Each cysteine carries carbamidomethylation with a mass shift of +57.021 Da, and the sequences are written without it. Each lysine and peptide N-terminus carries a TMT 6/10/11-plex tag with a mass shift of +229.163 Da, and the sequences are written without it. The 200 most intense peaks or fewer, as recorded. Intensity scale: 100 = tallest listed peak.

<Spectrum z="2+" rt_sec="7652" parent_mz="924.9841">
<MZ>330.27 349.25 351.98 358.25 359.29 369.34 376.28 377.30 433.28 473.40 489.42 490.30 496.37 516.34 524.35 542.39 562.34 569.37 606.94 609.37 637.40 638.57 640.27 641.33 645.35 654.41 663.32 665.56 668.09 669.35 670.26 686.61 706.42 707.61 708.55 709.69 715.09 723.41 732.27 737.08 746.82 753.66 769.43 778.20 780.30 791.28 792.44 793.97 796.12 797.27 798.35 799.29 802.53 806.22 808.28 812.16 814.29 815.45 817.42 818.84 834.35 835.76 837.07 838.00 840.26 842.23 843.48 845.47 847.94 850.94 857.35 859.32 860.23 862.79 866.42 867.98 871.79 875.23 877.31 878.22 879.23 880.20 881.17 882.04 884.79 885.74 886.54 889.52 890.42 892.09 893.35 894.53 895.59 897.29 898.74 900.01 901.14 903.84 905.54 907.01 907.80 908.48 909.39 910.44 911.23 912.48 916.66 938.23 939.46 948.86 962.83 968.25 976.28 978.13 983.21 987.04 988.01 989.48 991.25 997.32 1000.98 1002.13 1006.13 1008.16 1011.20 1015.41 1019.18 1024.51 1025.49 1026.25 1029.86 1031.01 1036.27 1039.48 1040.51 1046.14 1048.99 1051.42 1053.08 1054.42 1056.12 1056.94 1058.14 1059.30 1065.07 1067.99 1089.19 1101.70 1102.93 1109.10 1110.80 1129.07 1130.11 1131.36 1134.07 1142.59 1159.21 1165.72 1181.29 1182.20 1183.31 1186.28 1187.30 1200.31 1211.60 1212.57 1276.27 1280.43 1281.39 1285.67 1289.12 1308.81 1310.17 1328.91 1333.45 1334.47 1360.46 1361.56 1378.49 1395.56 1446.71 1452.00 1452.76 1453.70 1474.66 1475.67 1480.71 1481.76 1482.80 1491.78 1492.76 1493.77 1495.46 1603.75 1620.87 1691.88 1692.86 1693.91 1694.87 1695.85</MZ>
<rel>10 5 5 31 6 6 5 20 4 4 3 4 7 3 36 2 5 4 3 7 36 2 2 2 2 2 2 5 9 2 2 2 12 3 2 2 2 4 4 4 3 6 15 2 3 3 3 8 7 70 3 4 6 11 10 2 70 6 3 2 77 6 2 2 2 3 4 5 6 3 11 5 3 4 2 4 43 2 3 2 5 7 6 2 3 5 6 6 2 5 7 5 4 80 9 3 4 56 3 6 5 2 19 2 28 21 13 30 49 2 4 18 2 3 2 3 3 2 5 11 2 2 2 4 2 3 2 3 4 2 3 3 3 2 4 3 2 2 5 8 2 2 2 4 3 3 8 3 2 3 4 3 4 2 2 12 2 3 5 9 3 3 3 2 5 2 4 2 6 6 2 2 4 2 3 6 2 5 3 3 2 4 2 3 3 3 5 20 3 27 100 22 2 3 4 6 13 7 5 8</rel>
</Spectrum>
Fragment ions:
a1+	330.27
b1+	358.25
b1+ M+1	359.29
y4+	516.34
b3+	569.37
y5+	663.32
b4+	668.09
y6+	791.28
b6-H2O+	893.35
b6+	911.23
y7+	938.23
b10+	1480.71
y12+	1491.78
Peptide call: QPNVQDFQFFPPR
Confidence in the match: 90%
Other possibilities: -
Molecular formula: C84[13C]4H126N21[15N]O22
Monoisotopic mass: 1847.9522 Da
Bond coverage: 8 of 12
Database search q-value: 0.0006

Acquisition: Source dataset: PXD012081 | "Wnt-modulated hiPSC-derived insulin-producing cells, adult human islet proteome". Sample source (organism): Homo sapiens. The sample: run type: fraction series; material: hiPSC-derived pancreatic endocrine cells and adult pancreatic islets (mixed in TMT pool); extract: basic pH reversed-phase peptide fraction. Proteolysis: trypsin. Note that the data were acquired on Orbitrap Fusion with CID fragmentation. Fragment masses are of low resolution, good to about 0.5 m/z.